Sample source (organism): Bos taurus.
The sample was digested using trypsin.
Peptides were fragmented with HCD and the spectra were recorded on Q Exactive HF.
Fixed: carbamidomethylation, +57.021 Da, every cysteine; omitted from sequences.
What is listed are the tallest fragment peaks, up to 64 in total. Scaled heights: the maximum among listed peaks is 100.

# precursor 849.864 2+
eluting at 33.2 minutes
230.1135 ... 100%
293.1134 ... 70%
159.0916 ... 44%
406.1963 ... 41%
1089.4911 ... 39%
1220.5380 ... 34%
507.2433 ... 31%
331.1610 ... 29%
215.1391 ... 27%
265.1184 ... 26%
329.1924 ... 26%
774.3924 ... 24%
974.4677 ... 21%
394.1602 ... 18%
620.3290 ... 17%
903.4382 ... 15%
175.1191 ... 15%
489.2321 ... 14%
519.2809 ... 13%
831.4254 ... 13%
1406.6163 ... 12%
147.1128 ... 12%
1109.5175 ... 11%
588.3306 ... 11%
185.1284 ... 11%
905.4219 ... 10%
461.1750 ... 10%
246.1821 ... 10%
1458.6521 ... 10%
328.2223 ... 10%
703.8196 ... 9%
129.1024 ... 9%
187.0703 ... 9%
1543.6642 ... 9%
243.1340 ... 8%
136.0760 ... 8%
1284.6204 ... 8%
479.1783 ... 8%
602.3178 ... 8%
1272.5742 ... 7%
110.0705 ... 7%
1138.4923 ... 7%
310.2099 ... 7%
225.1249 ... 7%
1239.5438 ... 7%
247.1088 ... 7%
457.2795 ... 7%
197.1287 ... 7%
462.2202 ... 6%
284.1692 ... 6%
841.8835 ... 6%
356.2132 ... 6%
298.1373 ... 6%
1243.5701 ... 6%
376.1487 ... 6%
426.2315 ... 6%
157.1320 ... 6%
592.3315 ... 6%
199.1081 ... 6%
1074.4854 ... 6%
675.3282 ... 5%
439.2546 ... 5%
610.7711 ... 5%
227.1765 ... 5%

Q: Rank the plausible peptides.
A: EYWMDAEGEMKPGR, 0.99

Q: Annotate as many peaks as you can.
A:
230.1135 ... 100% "n/a"
293.1134 ... 70% "b2"
159.0916 ... 44% "Imm-W"
406.1963 ... 41% "n/a"
1089.4911 ... 39% "y10"
1220.5380 ... 34% "y11"
507.2433 ... 31% "n/a"
331.1610 ... 29% "n/a"
215.1391 ... 27% "n/a"
265.1184 ... 26% "a2"
329.1924 ... 26% "y3"
774.3924 ... 24% "y7"
974.4677 ... 21% "y9"
394.1602 ... 18% "n/a"
620.3290 ... 17% "n/a"
903.4382 ... 15% "y8"
175.1191 ... 15% "y1"
489.2321 ... 14% "n/a"
519.2809 ... 13% "n/a"
831.4254 ... 13% "n/a"
1406.6163 ... 12% "y12"
147.1128 ... 12% "n/a"
1109.5175 ... 11% "n/a"
588.3306 ... 11% "y5"
185.1284 ... 11% "n/a"
905.4219 ... 10% "n/a"
461.1750 ... 10% "b3-H2O"
246.1821 ... 10% "n/a"
1458.6521 ... 10% "n/a"
328.2223 ... 10% "n/a"
703.8196 ... 9% "y12++"
129.1024 ... 9% "n/a"
187.0703 ... 9% "n/a"
1543.6642 ... 9% "n/a"
243.1340 ... 8% "n/a"
136.0760 ... 8% "Imm-Y"
1284.6204 ... 8% "n/a"
479.1783 ... 8% "n/a"
602.3178 ... 8% "n/a"
1272.5742 ... 7% "n/a"
110.0705 ... 7% "n/a"
1138.4923 ... 7% "n/a"
310.2099 ... 7% "n/a"
225.1249 ... 7% "n/a"
1239.5438 ... 7% "n/a"
247.1088 ... 7% "n/a"
457.2795 ... 7% "y4"
197.1287 ... 7% "n/a"
462.2202 ... 6% "n/a"
284.1692 ... 6% "n/a"
841.8835 ... 6% "n/a"
356.2132 ... 6% "n/a"
298.1373 ... 6% "n/a"
1243.5701 ... 6% "n/a"
376.1487 ... 6% "n/a"
426.2315 ... 6% "n/a"
157.1320 ... 6% "n/a"
592.3315 ... 6% "n/a"
199.1081 ... 6% "n/a"
1074.4854 ... 6% "n/a"
675.3282 ... 5% "n/a"
439.2546 ... 5% "n/a"
610.7711 ... 5% "y11++"
227.1765 ... 5% "n/a"